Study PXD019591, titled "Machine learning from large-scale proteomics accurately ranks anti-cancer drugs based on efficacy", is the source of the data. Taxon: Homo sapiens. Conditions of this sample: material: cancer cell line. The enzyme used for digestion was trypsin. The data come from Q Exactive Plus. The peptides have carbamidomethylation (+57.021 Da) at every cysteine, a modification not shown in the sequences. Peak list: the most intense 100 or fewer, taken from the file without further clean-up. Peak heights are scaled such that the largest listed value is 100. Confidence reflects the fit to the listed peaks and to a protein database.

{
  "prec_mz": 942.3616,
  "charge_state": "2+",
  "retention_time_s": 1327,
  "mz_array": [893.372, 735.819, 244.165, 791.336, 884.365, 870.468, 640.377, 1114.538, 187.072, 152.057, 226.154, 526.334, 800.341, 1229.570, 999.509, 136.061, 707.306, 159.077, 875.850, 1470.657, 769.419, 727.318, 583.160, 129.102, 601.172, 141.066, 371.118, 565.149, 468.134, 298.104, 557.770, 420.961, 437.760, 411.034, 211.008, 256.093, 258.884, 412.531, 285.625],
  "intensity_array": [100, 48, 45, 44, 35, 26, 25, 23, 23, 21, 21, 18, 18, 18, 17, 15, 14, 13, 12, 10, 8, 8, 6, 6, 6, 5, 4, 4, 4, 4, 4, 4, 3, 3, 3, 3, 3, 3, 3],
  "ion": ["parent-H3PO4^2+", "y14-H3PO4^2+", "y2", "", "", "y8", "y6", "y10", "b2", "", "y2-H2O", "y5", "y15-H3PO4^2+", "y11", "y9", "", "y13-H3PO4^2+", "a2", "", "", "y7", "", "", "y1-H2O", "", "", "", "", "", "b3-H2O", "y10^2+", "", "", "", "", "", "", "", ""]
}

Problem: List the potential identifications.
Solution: GEEGS(+79.97)DDDETENGPKPK (0.99)

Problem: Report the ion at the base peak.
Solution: At m/z 893.372 the ion is parent-H3PO4^2+, which denotes the whole peptide after loss of phosphoric acid.